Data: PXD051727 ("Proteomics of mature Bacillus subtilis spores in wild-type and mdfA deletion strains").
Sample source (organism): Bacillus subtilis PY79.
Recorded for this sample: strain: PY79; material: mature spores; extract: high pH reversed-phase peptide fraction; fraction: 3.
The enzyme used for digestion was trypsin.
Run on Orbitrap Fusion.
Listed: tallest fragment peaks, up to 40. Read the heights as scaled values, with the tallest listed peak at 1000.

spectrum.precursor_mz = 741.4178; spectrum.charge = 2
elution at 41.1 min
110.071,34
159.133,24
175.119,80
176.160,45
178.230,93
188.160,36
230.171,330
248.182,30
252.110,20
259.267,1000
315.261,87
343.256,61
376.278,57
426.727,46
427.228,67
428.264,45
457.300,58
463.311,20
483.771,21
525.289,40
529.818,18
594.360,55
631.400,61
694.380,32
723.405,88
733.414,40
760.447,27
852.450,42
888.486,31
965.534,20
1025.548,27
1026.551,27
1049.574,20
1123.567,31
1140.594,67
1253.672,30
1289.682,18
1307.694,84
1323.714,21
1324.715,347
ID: [TMT6plex]-LNHEELTQLR
Match confidence: very high
Precursor mass error: +0.7 ppm
Matched intensity: 30%
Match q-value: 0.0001
Taxon: Bacillus subtilis
Fragment matches: 175.119 is y1, 888.486 is y7, 1025.548 is y8, 343.256 is b1, 457.300 is b2, 594.360 is b3, 723.405 is b4, 852.450 is b5, 426.727 is b5^2, 965.534 is b6, 315.261 is a1, 110.071 is imm H, 230.171 is intact tag, 1026.551 is y8+i